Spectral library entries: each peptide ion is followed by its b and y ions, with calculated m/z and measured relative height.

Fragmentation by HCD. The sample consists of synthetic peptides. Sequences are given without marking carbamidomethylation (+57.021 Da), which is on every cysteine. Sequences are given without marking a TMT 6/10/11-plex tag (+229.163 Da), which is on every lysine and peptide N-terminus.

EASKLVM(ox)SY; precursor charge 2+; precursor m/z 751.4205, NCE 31
182.081 [0.010] = y1
269.113 [0.030] = y2
359.213 [0.210] = b1
416.149 [0.050] = y3
430.250 [0.080] = b2
437.774 [0.170] = b4++
494.316 [0.460] = b5++
517.282 [0.050] = b3
543.850 [1.000] = b6++
617.367 [0.440] = b7++
660.883 [0.250] = b8++
874.540 [0.050] = b4
985.559 [0.020] = y6
987.624 [0.090] = b5
1072.591 [0.040] = y7
1086.692 [0.090] = b6
1143.628 [0.070] = y8

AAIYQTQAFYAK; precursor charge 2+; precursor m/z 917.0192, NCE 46
301.207 [0.800] = b1
372.244 [1.000] = b2
376.276 [0.260] = y1
447.313 [0.160] = y2
485.328 [0.490] = b3
610.376 [0.080] = y3
648.392 [0.200] = b4
757.445 [0.060] = y4
776.450 [0.120] = b5
828.482 [0.020] = y5
877.498 [0.040] = b6
956.540 [0.020] = y6
1005.557 [0.040] = b7
1076.594 [0.010] = b8

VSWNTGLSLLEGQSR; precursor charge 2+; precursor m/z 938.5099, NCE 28
175.119 [0.154] = y1
329.239 [1.000] = b1
416.271 [0.461] = b2
447.231 [0.769] = y4
576.274 [0.154] = y5
602.350 [0.154] = b3
689.358 [0.077] = y6
716.393 [0.231] = b4
817.441 [0.154] = b5
874.462 [0.077] = b6
889.474 [0.154] = y8
987.546 [0.154] = b7
1059.579 [0.077] = y10
1274.670 [0.077] = y12

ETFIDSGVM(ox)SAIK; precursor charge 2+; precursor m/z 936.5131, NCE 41
359.213 [0.800] = b1
376.276 [1.000] = y1
460.260 [0.750] = b2
489.360 [0.320] = y2
560.397 [0.370] = y3
607.329 [0.780] = b3
647.429 [0.250] = y4
720.413 [0.320] = b4
794.464 [0.010] = y5
835.440 [0.750] = b5
922.472 [0.170] = b6
979.493 [0.370] = b7
1078.562 [0.150] = b8

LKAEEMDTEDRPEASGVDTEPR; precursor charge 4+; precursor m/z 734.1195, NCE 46
175.119 [0.410] = y1
272.172 [1.000] = y2
343.254 [0.110] = b1
350.760 [0.050] = b2++
386.278 [0.040] = b3++
401.214 [0.020] = y3
450.800 [0.110] = b4++
502.262 [0.300] = y4
515.321 [0.140] = b5++
580.841 [0.050] = b6++
617.289 [0.030] = y5
638.355 [0.220] = b7++
657.326 [0.030] = y12++
668.343 [0.020] = b13+++
688.878 [0.040] = b8++
700.512 [0.020] = b2
714.839 [0.010] = y13++
716.357 [0.010] = y6
740.040 [0.020] = b16+++
753.400 [0.030] = b9++
773.379 [0.040] = y7
810.913 [0.070] = b10++
811.405 [0.070] = b18+++
829.884 [0.030] = y15++
860.411 [0.050] = y8
887.398 [0.010] = y16++
900.592 [0.010] = b4
931.448 [0.060] = y9
1029.635 [0.010] = b5
1060.491 [0.020] = y10
1109.557 [0.010] = b16++
1157.543 [0.110] = y11
1275.702 [0.010] = b7

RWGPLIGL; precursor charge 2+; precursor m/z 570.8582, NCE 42
132.102 [0.260] = y1
189.123 [0.370] = y2
302.207 [0.060] = y3
363.716 [0.820] = b4++
386.271 [0.240] = b1
420.258 [1.000] = b5++
476.800 [0.220] = b6++
505.311 [0.130] = b7++
512.344 [0.030] = y5
569.366 [0.010] = y6
572.351 [0.030] = b2
629.372 [0.090] = b3
726.425 [0.170] = b4
839.509 [0.440] = b5
952.593 [0.030] = b6
1009.614 [0.030] = b7

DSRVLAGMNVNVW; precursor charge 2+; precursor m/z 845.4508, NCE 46
205.097 [0.310] = y1
304.166 [0.040] = y2
345.197 [0.340] = b1
432.229 [0.060] = b2
436.264 [0.080] = b6++
464.774 [0.340] = b7++
530.295 [0.310] = b8++
587.316 [1.000] = b9++
588.330 [0.140] = b3
687.399 [0.140] = b4
693.872 [0.060] = b11++
800.483 [0.030] = b5
871.520 [0.020] = b6
928.541 [0.130] = b7
1059.582 [0.050] = b8
1173.625 [0.170] = b9

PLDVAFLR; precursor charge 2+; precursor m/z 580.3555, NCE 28
175.119 [0.350] = y1
288.203 [0.020] = y2
435.271 [0.030] = y3
440.307 [0.050] = b2
506.309 [0.030] = y4
555.334 [0.870] = b3
605.377 [1.000] = y5
654.402 [0.070] = b4
720.404 [0.050] = y6
725.440 [0.160] = b5
833.488 [0.020] = y7
872.508 [0.210] = b6
985.592 [0.140] = b7

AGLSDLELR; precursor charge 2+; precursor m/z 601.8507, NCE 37
175.119 [0.470] = y1
288.203 [0.850] = y2
301.207 [0.140] = b1
358.229 [0.120] = b2
417.246 [0.020] = y3
471.313 [0.130] = b3
530.330 [0.610] = y4
558.345 [0.080] = b4
645.357 [0.030] = y5
673.372 [1.000] = b5
732.389 [0.050] = y6
786.456 [0.290] = b6
845.473 [0.020] = y7
902.494 [0.150] = y8
915.498 [0.640] = b7
1028.583 [0.120] = b8

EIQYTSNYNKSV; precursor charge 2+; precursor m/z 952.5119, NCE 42
359.213 [1.000] = b1
472.297 [0.360] = b2
562.376 [0.120] = y3
600.355 [0.390] = b3
676.419 [0.100] = y4
763.419 [0.100] = b4
839.482 [0.050] = y5
864.466 [0.060] = b5
951.498 [0.030] = b6
953.525 [0.040] = y6
1040.557 [0.020] = y7
1065.541 [0.040] = b7
1141.605 [0.020] = y8
1342.648 [0.010] = b9

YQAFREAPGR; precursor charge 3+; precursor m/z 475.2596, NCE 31
165.100 [0.143] = y3++
175.119 [0.607] = y1
232.140 [0.071] = y2
329.193 [0.643] = y3
343.191 [0.071] = y6++
393.234 [0.214] = b1
400.230 [0.643] = y4
416.725 [0.071] = y7++
448.253 [0.428] = b5++
452.243 [0.107] = y8++
512.774 [0.393] = b6++
516.273 [0.214] = y9++
521.292 [0.571] = b2
529.273 [0.679] = y5
548.293 [0.929] = b7++
592.329 [0.929] = b3
596.819 [0.071] = b8++
625.330 [1.000] = b9++
739.398 [0.250] = b4

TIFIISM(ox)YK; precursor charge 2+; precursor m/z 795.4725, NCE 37
331.218 [0.690] = b1
376.276 [0.410] = y1
444.302 [0.660] = b2
539.339 [0.300] = y2
591.370 [1.000] = b3
686.374 [0.030] = y3
704.454 [0.850] = b4
773.406 [0.130] = y4
817.539 [0.500] = b5
886.491 [0.090] = y5
904.570 [0.240] = b6
999.575 [0.040] = y6
1051.606 [0.010] = b7
1146.643 [0.060] = y7
1214.669 [0.020] = b8
1259.727 [0.020] = y8